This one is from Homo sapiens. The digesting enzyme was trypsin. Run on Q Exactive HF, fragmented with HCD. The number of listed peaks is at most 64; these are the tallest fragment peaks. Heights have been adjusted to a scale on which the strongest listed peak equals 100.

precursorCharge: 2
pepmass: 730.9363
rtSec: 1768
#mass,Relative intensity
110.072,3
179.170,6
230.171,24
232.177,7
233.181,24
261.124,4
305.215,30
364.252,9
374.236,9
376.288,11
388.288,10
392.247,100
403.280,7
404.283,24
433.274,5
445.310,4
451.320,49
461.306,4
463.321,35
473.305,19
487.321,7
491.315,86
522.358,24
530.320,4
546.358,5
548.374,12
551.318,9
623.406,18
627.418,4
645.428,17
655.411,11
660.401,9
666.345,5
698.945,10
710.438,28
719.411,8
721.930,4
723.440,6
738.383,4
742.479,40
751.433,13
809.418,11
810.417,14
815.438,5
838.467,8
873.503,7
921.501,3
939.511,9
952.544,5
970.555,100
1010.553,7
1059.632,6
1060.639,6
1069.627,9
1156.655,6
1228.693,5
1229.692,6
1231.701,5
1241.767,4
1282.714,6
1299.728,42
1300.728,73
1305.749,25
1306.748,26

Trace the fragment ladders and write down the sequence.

In neutral form, the 2+ precursor at m/z 730.9363 has a mass of 1459.858 Da.

Series: y; read from: C-terminus; start: water plus a proton (19.018):
y1 451.320: +432.302 = K(+304.21)
y2 522.358: +71.038 = A
y3 623.406: +101.048 = T
y4 710.438: +87.032 = S
y5 873.503: +163.065 = Y
y6 970.555: +97.052 = P
y7 1069.627: +99.072 = V
Last y -> MH+ (whole peptide): 391.24 = S with the terminal +304.21

b series, reading in from the N-terminus, initial value a proton (1.007):
b1 392.247: +391.240 = S with the terminal +304.21
b2 491.315: +99.068 = V
b4 751.433: +260.118 = a gap that may be L/I + M(+15.99), or P + Y (this step gives no order)
b5 838.467: +87.034 = S
b6 939.511: +101.044 = T
b7 1010.553: +71.042 = A
Remainder from the last b ion to MH+ minus water: 432.30 = K(+304.21)

Answer: the peptide is [+304.2071]-SVPYSTAK[+304.2071], with calculated mass 1459.853 Da.

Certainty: 99%
Assigned peaks: 261.124 (int. PY) | 305.215 (whole tag) | 364.252 (a1) | 392.247 (b1) | 451.320 (y1) | 463.321 (a2) | 473.305 (b2-H2O) | 491.315 (b2) | 522.358 (y2) | 623.406 (y3) | 710.438 (y4) | 721.930 (prec-H2O++) | 723.440 (a4) | 751.433 (b4) | 838.467 (b5) | 873.503 (y5) | 921.501 (b6-H2O) | 939.511 (b6) | 952.544 (y6-H2O) | 970.555 (y6) | 1010.553 (b7) | 1069.627 (y7)